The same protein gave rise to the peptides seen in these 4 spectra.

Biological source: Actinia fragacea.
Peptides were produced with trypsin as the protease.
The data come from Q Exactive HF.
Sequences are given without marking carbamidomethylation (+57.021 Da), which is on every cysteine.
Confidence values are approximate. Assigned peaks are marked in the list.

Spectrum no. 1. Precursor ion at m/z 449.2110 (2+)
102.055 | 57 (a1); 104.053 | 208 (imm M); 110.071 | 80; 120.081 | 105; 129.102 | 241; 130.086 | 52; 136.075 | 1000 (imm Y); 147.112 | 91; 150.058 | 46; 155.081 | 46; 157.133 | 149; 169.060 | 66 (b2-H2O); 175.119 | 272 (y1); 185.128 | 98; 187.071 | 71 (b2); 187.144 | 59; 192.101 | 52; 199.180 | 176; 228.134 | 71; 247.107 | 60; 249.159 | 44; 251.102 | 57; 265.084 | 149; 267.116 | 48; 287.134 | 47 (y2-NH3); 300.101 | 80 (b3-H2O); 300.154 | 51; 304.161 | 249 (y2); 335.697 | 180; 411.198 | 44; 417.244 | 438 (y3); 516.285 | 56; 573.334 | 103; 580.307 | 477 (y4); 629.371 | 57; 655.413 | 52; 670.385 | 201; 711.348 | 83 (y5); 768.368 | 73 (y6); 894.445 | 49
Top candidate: EGMYLER (firm)

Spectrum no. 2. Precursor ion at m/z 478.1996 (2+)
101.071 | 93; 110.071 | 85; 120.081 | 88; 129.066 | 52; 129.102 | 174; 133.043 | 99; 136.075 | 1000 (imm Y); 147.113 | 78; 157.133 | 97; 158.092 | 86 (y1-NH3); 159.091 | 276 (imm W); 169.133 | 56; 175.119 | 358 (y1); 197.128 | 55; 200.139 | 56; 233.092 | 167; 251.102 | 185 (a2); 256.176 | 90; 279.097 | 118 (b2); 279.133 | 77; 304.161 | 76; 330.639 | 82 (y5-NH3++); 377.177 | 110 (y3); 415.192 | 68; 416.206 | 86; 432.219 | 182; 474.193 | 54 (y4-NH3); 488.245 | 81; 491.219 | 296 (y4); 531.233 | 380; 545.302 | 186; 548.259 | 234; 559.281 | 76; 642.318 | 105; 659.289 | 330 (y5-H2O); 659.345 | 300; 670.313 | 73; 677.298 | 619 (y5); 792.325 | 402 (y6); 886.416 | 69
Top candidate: YDWNSDR (firm)
Further peaks fit a co-eluting peptide: RVCDQLNIQER, 3+, precursor 477.58. Ions: b2 256.176, y2 304.161, b3 416.206, y3 432.219, b4 531.233, y4 545.302, y5 659.345, b7 886.416

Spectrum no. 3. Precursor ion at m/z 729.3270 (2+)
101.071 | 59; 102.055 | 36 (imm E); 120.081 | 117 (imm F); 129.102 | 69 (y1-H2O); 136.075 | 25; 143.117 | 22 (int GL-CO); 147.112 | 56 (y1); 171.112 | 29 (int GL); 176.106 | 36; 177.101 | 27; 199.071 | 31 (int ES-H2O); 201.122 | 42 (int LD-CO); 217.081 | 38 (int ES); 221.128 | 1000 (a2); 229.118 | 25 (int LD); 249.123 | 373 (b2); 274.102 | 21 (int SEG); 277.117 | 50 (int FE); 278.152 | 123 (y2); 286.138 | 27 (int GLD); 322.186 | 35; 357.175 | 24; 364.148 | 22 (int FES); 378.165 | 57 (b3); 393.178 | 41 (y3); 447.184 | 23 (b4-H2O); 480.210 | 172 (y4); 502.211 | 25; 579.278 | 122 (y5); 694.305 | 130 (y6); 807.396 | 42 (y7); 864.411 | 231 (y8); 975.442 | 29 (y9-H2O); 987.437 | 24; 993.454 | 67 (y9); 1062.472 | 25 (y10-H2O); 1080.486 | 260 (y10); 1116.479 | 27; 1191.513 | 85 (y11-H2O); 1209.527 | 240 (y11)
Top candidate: TFESEGLDVSDMK (firm)

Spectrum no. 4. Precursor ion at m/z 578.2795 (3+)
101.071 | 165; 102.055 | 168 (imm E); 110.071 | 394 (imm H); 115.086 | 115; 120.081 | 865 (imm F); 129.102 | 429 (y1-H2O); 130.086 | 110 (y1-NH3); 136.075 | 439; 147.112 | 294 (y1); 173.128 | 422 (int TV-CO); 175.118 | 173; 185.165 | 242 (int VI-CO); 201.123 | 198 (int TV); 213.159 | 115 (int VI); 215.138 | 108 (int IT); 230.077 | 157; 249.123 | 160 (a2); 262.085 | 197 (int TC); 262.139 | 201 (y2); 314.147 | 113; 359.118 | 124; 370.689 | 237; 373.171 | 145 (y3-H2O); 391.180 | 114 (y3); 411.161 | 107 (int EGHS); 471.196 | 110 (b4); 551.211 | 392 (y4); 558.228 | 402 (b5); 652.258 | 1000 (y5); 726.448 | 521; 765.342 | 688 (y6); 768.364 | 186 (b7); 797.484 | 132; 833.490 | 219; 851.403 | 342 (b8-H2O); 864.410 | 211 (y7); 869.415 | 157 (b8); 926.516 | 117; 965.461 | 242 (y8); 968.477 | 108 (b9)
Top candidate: FEGHSPITVITCEDK (firm)

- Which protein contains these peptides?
  Uncharacterized protein LOC116293368 (LOC116293368, A0A6P8HNP7, Actinia tenebrosa).

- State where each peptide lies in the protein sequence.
  TFESEGLDVSDMK (116-128), EGMYLER (259-265), FEGHSPITVITCEDK (275-289), YDWNSDR (389-395).

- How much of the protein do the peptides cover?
  Together they cover 42 out of 443 residues (9%).